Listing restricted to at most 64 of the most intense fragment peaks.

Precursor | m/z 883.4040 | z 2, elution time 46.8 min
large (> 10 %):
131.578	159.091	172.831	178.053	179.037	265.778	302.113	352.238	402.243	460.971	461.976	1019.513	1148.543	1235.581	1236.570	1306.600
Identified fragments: 402.243 [y3 +QVR], 1019.513 [y8], 1148.543 [y9 +E], 1235.581 [y10 +S], 1306.600 [y11 +A], 302.113 [b2 +WD], 159.091 [Imm-W]
Top candidate: WDASASEPEYLDQVR
P(correct): 0.90
Molecular formula: C77H112N20O28
Precursor error: -1.2 ppm
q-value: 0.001
Order not fixed by the main ion series: W1-D2, A3-S4, P8-D12, Q13-R15

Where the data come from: The proteins underwent trypsin digestion. Spectra were acquired by HCD fragmentation; the instrument was Q Exactive.